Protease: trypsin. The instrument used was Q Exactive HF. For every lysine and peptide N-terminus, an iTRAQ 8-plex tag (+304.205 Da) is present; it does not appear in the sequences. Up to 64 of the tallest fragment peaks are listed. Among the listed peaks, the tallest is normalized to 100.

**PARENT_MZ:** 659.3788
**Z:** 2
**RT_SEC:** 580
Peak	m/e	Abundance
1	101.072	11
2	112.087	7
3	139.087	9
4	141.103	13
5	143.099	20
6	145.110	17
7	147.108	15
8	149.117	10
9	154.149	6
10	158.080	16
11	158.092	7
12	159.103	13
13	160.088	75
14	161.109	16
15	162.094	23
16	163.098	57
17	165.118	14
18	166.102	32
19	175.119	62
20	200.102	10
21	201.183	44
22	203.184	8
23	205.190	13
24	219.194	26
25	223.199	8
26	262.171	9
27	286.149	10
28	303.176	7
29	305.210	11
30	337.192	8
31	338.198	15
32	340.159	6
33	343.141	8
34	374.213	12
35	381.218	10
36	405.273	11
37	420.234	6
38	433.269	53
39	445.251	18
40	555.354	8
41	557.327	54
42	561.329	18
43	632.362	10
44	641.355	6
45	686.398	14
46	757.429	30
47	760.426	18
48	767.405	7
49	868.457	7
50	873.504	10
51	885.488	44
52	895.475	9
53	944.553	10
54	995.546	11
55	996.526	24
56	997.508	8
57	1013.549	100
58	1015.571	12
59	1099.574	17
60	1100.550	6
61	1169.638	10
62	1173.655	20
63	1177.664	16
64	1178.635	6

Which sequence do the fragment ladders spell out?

The neutral mass is 1316.743 Da for the 2+ precursor at m/z 659.3788.

We read the y series from the C-terminus, starting from water plus a proton (19.018):
y1 175.119: +156.101 = R
y2 303.176: +128.057 = Q
y3 374.213: +71.037 = A
y4 445.251: +71.038 = A
y6 686.398: +241.147 = a gap consistent with L/I + Q
y7 757.429: +71.031 = A
y8 885.488: +128.059 = Q
Last y ion to whole peptide (MH+): 432.26 = Q with the terminal +304.21

b ions, from the N-terminus, starting at a proton (1.007):
b1 433.269: +432.262 = Q with the terminal +304.21
b2 561.329: +128.060 = Q
b3 632.362: +71.033 = A
b4 760.426: +128.064 = Q
b5 873.504: +113.078 = L/I
b6 944.553: +71.049 = A
b7 1015.571: +71.018 = A
Final b -> MH+ less water: 284.17 = a gap consistent with Q + R

Matched to QQAQLAAQR, 1316.747 Da calc. The masses do not tell L from I, so that choice is not read from the ladders.

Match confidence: almost certain
Peak identities: y1+ at 175.119, y2+ at 303.176, y3+ at 374.213, y4+ at 445.251, y6+ at 686.398, y7+ at 757.429, y8+ at 885.488, b1+ at 433.269, b2+ at 561.329, b3+ at 632.362, b4+ at 760.426, b5+ at 873.504, b6+ at 944.553, b7+ at 1015.571, y1-NH3+ at 158.092, y2-NH3+ at 286.149, y8-NH3+ at 868.457, a1+ at 405.273, Imm-Q at 101.072, Imm-R-NH3 at 112.087, cleaved tag at 305.210